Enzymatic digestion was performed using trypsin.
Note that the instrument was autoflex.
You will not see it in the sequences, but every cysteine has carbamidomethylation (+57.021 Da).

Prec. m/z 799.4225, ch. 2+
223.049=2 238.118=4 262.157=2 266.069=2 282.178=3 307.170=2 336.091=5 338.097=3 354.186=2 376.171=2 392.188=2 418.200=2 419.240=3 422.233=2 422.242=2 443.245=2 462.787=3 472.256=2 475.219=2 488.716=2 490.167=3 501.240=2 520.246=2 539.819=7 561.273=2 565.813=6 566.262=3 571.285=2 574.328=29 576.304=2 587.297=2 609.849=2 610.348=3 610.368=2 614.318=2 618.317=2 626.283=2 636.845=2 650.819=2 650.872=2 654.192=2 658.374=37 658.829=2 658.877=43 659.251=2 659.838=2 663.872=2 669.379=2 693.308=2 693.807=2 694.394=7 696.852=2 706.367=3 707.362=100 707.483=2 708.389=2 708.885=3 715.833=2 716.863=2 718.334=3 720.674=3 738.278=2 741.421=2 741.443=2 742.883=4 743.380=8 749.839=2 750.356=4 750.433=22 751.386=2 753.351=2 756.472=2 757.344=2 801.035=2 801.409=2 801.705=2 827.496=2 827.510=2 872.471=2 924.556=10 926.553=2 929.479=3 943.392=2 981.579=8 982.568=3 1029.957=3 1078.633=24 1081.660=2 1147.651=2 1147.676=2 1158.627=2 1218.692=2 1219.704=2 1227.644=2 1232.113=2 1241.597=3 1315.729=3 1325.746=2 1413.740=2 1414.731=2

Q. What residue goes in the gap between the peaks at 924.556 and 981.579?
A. Between the peaks lies a gap of 57.023, matching glycine (G), for which the residue mass is 57.021.

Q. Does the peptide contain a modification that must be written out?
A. Yes, it is modified: phosphorylation on S5.

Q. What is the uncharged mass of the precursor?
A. Taking the proton mass 1.00728 off the m/z and then multiplying by 2 gives 1596.830 Da.

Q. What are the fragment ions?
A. {"756.47": "y6", "827.51": "y7 +A", "924.56": "y8 +P", "462.79": "y8(2+)", "981.58": "y9 +G", "1078.63": "y10 +P", "539.82": "y10(2+)", "658.83": "y12(2+) +AS(+79.97)", "1413.74": "y13 +P", "707.36": "y13(2+)", "742.88": "y14(2+) +A", "282.18": "b3 +LAP", "1147.65": "y11-98", "1227.64": "y11-18", "574.33": "y11-98(2+)", "614.32": "y11-18(2+)", "1218.69": "y12-98", "609.85": "y12-98(2+)", "1315.73": "y13-98", "658.37": "y13-98(2+)", "422.24": "b5-98", "576.30": "b7-98", "872.47": "b10-98", "1325.75": "b14-98", "750.43": "parent-98(2+)", "336.09": "int(PAS(+79.97))", "490.17": "int(PAS(+79.97)PG)", "658.88": "y13-98(2+) iso1", "1219.70": "y12-98 iso1"}

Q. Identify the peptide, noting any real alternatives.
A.
#1 LAPAS(+79.97)PGPAQLQLVR | 99%

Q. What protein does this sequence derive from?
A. KN motif and ankyrin repeat domain-containing protein 3 (KANK3, Q6NY19), residues 173 to 187.

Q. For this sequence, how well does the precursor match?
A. Calculation gives m/z 799.4267, hence an error of -5.3 ppm.

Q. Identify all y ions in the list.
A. y6, y7, y8, y9, y10, y12, y13 and y14.

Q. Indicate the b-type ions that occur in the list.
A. b3.